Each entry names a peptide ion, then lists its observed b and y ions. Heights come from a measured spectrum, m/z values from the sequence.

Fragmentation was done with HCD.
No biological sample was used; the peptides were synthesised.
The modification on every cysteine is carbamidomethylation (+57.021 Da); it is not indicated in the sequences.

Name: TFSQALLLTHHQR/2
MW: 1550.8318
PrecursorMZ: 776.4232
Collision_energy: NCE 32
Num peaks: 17
175.119 48 y1
249.123 53 b2
303.178 23 y2
440.236 42 y3
535.251 27 b5
544.820 16 y9(2+)
577.295 53 y4
648.335 14 b6
652.365 44 y11(2+)
678.343 79 y5
725.899 13 y12(2+)
791.427 98 y6
904.511 100 y7
1017.595 74 y8
1088.632 67 y9
1216.691 20 y10
1303.723 34 y11

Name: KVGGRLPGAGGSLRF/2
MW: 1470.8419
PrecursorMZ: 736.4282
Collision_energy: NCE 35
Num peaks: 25
166.086 10 y1
228.171 15 b2
322.187 8 y2
342.214 4 b4
431.233 3 y9(2+)
435.271 5 y3
498.315 44 b5
519.296 11 b12(2+)
575.838 7 b13(2+)
579.325 3 y5
611.399 13 b6
622.847 18 y13(2+)
636.346 11 y6
653.889 56 b14(2+)
672.381 10 y14(2+)
707.383 8 y7
764.405 13 y8
765.473 3 b8
836.510 5 b9
861.458 100 y9
893.532 5 b10
950.553 6 b11
974.542 43 y10
1037.585 14 b12
1150.669 10 b13

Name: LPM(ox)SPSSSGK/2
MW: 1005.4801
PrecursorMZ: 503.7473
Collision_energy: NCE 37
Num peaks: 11
147.113 25 y1
204.134 15 y2
211.144 4 b2
291.166 5 y3
378.198 9 y4
447.205 100 y9(2+)
465.230 5 y5
562.283 35 y6
649.315 51 y7
796.351 26 y8
893.403 7 y9

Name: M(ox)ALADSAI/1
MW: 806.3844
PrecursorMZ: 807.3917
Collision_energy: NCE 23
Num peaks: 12
203.139 1 y2
219.080 25 b2
290.171 2 y3
332.164 59 b3
403.201 58 b4
405.198 2 y4
476.235 20 y5
518.228 67 b5
589.319 24 y6
605.260 54 b6
660.356 2 y7
676.297 100 b7

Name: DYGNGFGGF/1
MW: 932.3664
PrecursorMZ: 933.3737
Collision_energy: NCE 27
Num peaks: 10
166.086 32 y1
279.098 45 b2
280.129 52 y3
336.119 23 b3
427.198 50 y4
450.162 20 b4
484.219 37 y5
507.183 100 b5
654.252 59 b6
655.283 35 y7

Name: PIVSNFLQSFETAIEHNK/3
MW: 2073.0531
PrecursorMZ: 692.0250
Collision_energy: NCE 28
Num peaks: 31
147.113 6 y1
211.144 60 b2
261.156 27 y2
310.213 19 b3
397.245 6 b4
398.215 16 y3
406.717 11 y7(2+)
471.238 6 y8(2+)
511.287 7 b5
527.257 18 y4
544.772 6 y9(2+)
588.288 16 y10(2+)
640.341 22 y5
652.318 8 y11(2+)
658.356 27 b6
708.859 20 y12(2+)
711.378 14 y6
771.440 18 b7
782.394 9 y13(2+)
812.426 34 y7
839.415 13 y14(2+)
882.931 46 y15(2+)
899.499 16 b8
932.465 100 y16(2+)
941.469 35 y8
986.531 11 b9
989.007 18 y17(2+)
1088.537 18 y9
1175.569 29 y10
1303.628 11 y11
1416.712 5 y12

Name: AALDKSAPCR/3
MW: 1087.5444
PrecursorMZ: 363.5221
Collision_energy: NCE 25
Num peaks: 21
143.081 35 b2
175.119 6 y1
216.605 21 y3(2+)
252.123 1 y4(2+)
256.166 2 b3
293.663 1 b6(2+)
329.182 1 b7(2+)
335.150 8 y2
359.687 46 y6(2+)
371.193 1 b4
417.200 55 y7(2+)
432.202 62 y3
473.742 100 y8(2+)
499.287 1 b5
503.239 29 y4
509.261 68 y9(2+)
586.320 5 b6
590.271 75 y5
657.357 1 b7
718.366 10 y6
833.393 9 y7

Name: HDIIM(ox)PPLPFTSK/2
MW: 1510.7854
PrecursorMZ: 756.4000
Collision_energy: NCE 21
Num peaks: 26
147.113 8 y1
234.145 8 y2
253.093 45 b2
335.193 7 y3
366.177 36 b3
467.247 1 b8(2+)
479.261 35 b4
482.261 1 y4
517.273 2 y9(2+)
573.815 1 y10(2+)
579.314 36 y5
626.297 98 b5
630.357 1 y11(2+)
639.831 1 b11(2+)
687.871 2 y12(2+)
723.349 5 b6
789.451 4 y7
886.503 100 y8
933.486 27 b8
1033.539 28 y9
1146.623 20 y10
1177.607 4 b10
1259.707 20 y11
1278.655 3 b11
1365.687 2 b12
1374.734 7 y12

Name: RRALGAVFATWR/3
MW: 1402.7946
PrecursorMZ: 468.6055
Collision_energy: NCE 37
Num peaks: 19
157.108 11 b2(2+)
175.119 88 y1
192.627 7 b3(2+)
277.680 12 b5(2+)
313.198 29 b6(2+)
361.198 15 y2
362.732 29 b7(2+)
436.267 45 b8(2+)
462.246 49 y3
471.785 38 b9(2+)
522.309 22 b10(2+)
533.283 80 y4
624.354 9 y11(2+)
625.389 11 b6
680.352 100 y5
724.458 10 b7
779.420 18 y6
850.457 5 y7
907.478 9 y8

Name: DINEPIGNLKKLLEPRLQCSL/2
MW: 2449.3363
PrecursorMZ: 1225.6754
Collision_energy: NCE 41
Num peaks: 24
132.102 1 y1
219.134 2 y2
229.118 30 b2
343.161 29 b3
379.165 3 y3
472.204 13 b4
507.223 2 y4
569.257 3 b5
620.307 1 y5
739.362 1 b7
742.935 1 y12(2+)
776.408 2 y6
853.405 1 b8
873.461 100 y7
885.009 2 y15(2+)
966.489 1 b9
990.077 4 y17(2+)
1002.504 14 y8
1111.620 1 y19(2+)
1115.588 21 y9
1222.679 1 b11
1228.672 22 y10
1356.767 15 y11
1484.862 5 y12